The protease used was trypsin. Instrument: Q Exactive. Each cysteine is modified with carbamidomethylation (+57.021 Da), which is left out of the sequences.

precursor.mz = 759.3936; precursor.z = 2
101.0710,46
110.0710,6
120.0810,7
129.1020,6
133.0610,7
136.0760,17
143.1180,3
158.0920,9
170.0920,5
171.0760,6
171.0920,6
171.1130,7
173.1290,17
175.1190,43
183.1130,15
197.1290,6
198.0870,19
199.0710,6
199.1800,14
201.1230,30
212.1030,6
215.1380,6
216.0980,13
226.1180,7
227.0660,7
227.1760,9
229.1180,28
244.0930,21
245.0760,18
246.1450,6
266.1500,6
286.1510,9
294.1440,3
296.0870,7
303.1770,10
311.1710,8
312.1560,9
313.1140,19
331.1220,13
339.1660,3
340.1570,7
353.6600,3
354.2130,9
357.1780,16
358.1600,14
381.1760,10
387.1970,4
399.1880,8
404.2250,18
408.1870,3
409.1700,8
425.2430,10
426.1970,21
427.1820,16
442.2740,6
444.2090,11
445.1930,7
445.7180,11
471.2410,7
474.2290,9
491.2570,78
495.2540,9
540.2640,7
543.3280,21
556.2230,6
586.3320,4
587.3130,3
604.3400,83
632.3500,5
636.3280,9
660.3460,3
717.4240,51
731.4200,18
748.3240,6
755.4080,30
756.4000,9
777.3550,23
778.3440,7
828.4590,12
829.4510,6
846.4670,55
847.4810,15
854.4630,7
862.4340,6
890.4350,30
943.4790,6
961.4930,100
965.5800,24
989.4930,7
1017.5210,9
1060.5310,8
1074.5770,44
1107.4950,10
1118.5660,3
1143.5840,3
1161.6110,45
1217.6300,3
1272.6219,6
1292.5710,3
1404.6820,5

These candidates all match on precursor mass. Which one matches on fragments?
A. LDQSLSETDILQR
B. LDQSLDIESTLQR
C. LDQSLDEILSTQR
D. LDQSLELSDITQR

Best fit: C

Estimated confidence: confident, 99%
Ions assigned: y1 at 175.1190, y2 at 303.1770, y3 at 404.2250, y4 at 491.2570, y5 at 604.3400, y6 at 717.4240, y7 at 846.4670, y8 at 961.4930, y9 at 1074.5770, y10 at 1161.6110, b2 at 229.1180, b3 at 357.1780, b4 at 444.2090, y1-NH3 at 158.0920, y2-NH3 at 286.1510, y3-NH3 at 387.1970, y4-NH3 at 474.2290, y5-H2O at 586.3320, y5-NH3 at 587.3130, y7-H2O at 828.4590, y8-H2O at 943.4790, y11-H2O++ at 636.3280, b3-H2O at 339.1660, b4-H2O at 426.1970, b4-NH3 at 427.1820, b5-NH3 at 540.2640, a2 at 201.1230, internal-QS-H2O at 198.0870, internal-IL-CO at 199.1800, internal-QS at 216.0980, internal-DE-H2O at 227.0660, internal-IL at 227.1760, internal-DQ at 244.0930, internal-DE at 245.0760, internal-DQS-H2O at 313.1140, internal-DQS at 331.1220, internal-LDE at 358.1600, internal-SLDE at 445.1930, internal-LDEI at 471.2410, imm. Q at 101.0710